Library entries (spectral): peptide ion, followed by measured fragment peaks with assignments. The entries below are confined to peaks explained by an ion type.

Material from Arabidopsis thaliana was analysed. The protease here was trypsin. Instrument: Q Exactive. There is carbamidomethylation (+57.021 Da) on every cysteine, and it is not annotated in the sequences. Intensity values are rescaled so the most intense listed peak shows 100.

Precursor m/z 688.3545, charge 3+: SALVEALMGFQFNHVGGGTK
147.113(10) [y1]
157.134(10) [internal AL-CO]
159.077(39) [b2]
185.128(9) [internal AL]
185.165(34) [internal LV-CO]
201.087(27) [internal EA]
201.123(13) [internal VE-CO]
213.160(21) [internal LV]
229.118(26) [internal VE]
272.160(100) [b3]
276.134(8) [internal FQ]
296.161(7) [internal EAL-H2O]
300.156(23) [internal VEA]
314.170(28) [internal EAL]
342.202(8) [internal LVE]
343.235(7) [a4]
362.203(5) [y4]
371.230(18) [b4]
413.240(18) [internal ALVE]
419.224(49) [y5]
500.277(7) [b5]
514.252(5) [y10-NH3^2+]
518.294(25) [y6]
571.312(8) [b6]
596.300(11) [y11^2+]
624.810(44) [y12^2+]
655.353(22) [y7]
681.821(8) [y13-NH3^2+]
690.331(43) [y13^2+]
746.870(24) [y14^2+]
769.398(24) [y8]
782.392(24) [y15^2+]
846.914(28) [y16^2+]
916.462(45) [y9]
1026.513(5) [y10-H2O]
1027.491(17) [y10-NH3]
1044.522(24) [y10]
1191.591(15) [y11]
1192.599(17) [y11 13C]
1230.604(9) [y12-H2O]
1231.592(5) [y12-NH3]
1248.615(74) [y12]
1379.654(30) [y13]
Estimated confidence: 99%

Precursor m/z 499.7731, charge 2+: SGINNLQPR
70.066(14) [imm(P)]
84.045(9) [imm(Q-NH3)]
86.097(100) [imm(L/I)]
87.056(12) [imm(N)]
101.072(8) [imm(Q)]
145.061(3) [b2]
175.119(12) [y1]
240.134(2) [b3-H2O]
255.146(3) [y2-NH3]
258.145(6) [b3]
272.171(40) [y2]
372.191(2) [b4]
400.229(18) [y3]
469.206(3) [b5-NH3]
513.317(10) [y4]
627.354(14) [y5]
724.373(3) [y6-NH3]
741.400(33) [y6]
Estimated confidence: 99%